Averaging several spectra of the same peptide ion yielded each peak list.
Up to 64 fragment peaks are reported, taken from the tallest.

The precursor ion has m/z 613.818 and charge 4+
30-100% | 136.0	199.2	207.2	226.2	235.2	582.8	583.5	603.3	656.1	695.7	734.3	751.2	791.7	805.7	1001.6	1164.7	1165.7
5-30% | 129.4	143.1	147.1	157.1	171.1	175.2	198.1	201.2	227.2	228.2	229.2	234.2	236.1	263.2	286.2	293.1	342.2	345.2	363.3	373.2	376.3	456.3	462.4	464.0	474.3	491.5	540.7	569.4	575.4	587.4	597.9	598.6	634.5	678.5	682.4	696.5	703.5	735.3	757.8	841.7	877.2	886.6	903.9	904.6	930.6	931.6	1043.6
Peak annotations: 147.1 y1, 234.2 y2, 363.3 y3, 462.4 y4, 575.4 y5, 930.6 y8, 1164.7 y10, 695.7 y12 2+, 841.7 y14 2+, 877.2 y15 2+, 474.3 b5, 587.4 b6, 345.2 y3-H2O, 171.1 b2-H2O, 456.3 b5-H2O, 569.4 b6-H2O, 682.4 b7-H2O, 136.0 imm(Y), 1165.7 y10 isotope
Match: TSGLDLLAYEPQPHAFHLVESK
How sure: 99%
PTMs: none; Calculated monoisotopic mass: 2451.2434 Da; Matched intensity: 34%; Order not fixed by the main ion series: T1-D5, Y9-E10, P11-Q12, P13-H14, A15-H17

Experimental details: The sample analysed here came from Zea mays. Fragmentation mode: HCD. Low-resolution MS/MS; allow 0.5 m/z on fragment masses.